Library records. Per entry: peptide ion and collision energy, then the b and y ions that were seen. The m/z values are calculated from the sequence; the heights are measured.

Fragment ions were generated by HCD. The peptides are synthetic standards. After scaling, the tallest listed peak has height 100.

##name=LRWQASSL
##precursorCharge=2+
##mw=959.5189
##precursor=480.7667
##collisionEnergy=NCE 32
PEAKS
Masse 132.102 Int. 83 y1 / Masse 219.134 Int. 100 y2 / Masse 270.192 Int. 22 b2 / Masse 292.669 Int. 14 b4^2+ / Masse 306.166 Int. 7 y3 / Masse 328.187 Int. 9 b5^2+ / Masse 371.703 Int. 5 b6^2+ / Masse 377.203 Int. 1 y4 / Masse 456.272 Int. 14 b3 / Masse 584.330 Int. 69 b4 /
Masse 655.367 Int. 84 b5 / Masse 742.399 Int. 80 b6 / Masse 829.432 Int. 51 b7 / Masse 847.442 Int. 6 y7
//

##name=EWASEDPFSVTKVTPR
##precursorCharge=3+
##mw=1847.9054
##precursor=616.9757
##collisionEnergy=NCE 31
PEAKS
Masse 175.119 Int. 13 y1 / Masse 272.172 Int. 9 y2 / Masse 316.129 Int. 8 b2 / Masse 351.219 Int. 2 y6^2+ / Masse 373.219 Int. 12 y3 / Masse 387.166 Int. 2 b3 / Masse 444.269 Int. 9 y8^2+ / Masse 472.288 Int. 11 y4 / Masse 517.803 Int. 5 y9^2+ / Masse 566.330 Int. 100 y10^2+ /
Masse 600.383 Int. 10 y5 / Masse 623.843 Int. 34 y11^2+ / Masse 688.364 Int. 22 y12^2+ / Masse 701.430 Int. 23 y6 / Masse 731.880 Int. 51 y13^2+ / Masse 767.399 Int. 36 y14^2+ / Masse 800.499 Int. 12 y7 / Masse 860.439 Int. 4 y15^2+ / Masse 887.531 Int. 22 y8 / Masse 1034.599 Int. 7 y9 /
Masse 1131.652 Int. 12 y10
//

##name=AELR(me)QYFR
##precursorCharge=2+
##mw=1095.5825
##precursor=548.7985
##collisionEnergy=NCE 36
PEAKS
Masse 175.119 Int. 35 y1 / Masse 201.087 Int. 25 b2 / Masse 314.171 Int. 3 b3 / Masse 322.187 Int. 7 y2 / Masse 388.208 Int. 1 b6^2+ / Masse 392.217 Int. 2 y5^2+ / Masse 448.759 Int. 100 y6^2+ / Masse 484.288 Int. 6 b4 / Masse 485.251 Int. 13 y3 / Masse 513.280 Int. 1 y7^2+ /
Masse 612.346 Int. 8 b5 / Masse 613.309 Int. 36 y4 / Masse 775.410 Int. 15 b6 / Masse 922.478 Int. 10 b7
//

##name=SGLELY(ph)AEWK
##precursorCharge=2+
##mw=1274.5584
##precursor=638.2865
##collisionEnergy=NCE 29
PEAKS
Masse 145.061 Int. 6 b2 / Masse 147.113 Int. 14 y1 / Masse 258.145 Int. 33 b3 / Masse 333.192 Int. 33 y2 / Masse 387.187 Int. 21 b4 / Masse 445.196 Int. 4 y6^2+ / Masse 462.235 Int. 10 y3 / Masse 500.271 Int. 5 b5 / Masse 509.718 Int. 4 y7^2+ / Masse 533.272 Int. 18 y4 /
Masse 566.260 Int. 10 y8^2+ / Masse 743.301 Int. 4 b6 / Masse 776.302 Int. 66 y5 / Masse 889.386 Int. 100 y6 / Masse 943.381 Int. 2 b8 / Masse 1018.428 Int. 38 y7 / Masse 1131.512 Int. 7 y8 / Masse 1188.534 Int. 4 y9
//

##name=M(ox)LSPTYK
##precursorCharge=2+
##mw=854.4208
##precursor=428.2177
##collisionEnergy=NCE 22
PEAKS
Masse 147.113 Int. 13 y1 / Masse 254.642 Int. 1 y4^2+ / Masse 261.127 Int. 32 b2 / Masse 298.158 Int. 2 y5^2+ / Masse 310.176 Int. 17 y2 / Masse 348.159 Int. 9 b3 / Masse 411.224 Int. 5 y3 / Masse 508.277 Int. 34 y4 / Masse 546.259 Int. 1 b5 / Masse 595.309 Int. 100 y5 /
Masse 708.393 Int. 20 y6
//

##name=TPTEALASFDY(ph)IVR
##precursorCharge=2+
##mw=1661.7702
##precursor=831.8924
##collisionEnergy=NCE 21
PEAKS
Masse 175.119 Int. 10 y1 / Masse 199.108 Int. 5 b2 / Masse 429.198 Int. 19 b4 / Masse 500.235 Int. 45 b5 / Masse 613.319 Int. 61 b6 / Masse 630.301 Int. 7 y4 / Masse 684.356 Int. 39 b7 / Masse 732.842 Int. 33 y12^2+ / Masse 745.328 Int. 19 y5 / Masse 771.388 Int. 21 b8 /
Masse 781.369 Int. 22 y13^2+ / Masse 892.396 Int. 33 y6 / Masse 979.428 Int. 100 y7 / Masse 1050.466 Int. 97 y8 / Masse 1163.550 Int. 45 y9 / Masse 1234.587 Int. 22 y10
//

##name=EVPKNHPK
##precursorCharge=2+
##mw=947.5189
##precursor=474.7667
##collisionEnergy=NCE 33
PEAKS
Masse 147.113 Int. 13 y1 / Masse 229.118 Int. 9 b2 / Masse 244.166 Int. 39 y2 / Masse 312.185 Int. 2 y5^2+ / Masse 360.711 Int. 100 y6^2+ / Masse 381.224 Int. 7 y3 / Masse 410.245 Int. 4 y7^2+ / Masse 495.267 Int. 19 y4 / Masse 623.362 Int. 21 y5 / Masse 705.368 Int. 3 b6 /
Masse 720.415 Int. 80 y6
//

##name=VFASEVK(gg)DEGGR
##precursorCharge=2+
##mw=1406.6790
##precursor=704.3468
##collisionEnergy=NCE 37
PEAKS
Masse 175.119 Int. 10 y1 / Masse 232.140 Int. 5 y2 / Masse 247.144 Int. 68 b2 / Masse 289.162 Int. 30 y3 / Masse 318.181 Int. 13 b3 / Masse 388.188 Int. 7 y6^2+ / Masse 418.204 Int. 59 y4 / Masse 437.723 Int. 8 y7^2+ / Masse 533.231 Int. 42 y5 / Masse 534.256 Int. 7 b5 /
Masse 775.369 Int. 67 y6 / Masse 874.438 Int. 59 y7 / Masse 1003.480 Int. 37 y8 / Masse 1090.512 Int. 78 y9 / Masse 1161.549 Int. 100 y10 / Masse 1308.618 Int. 10 y11
//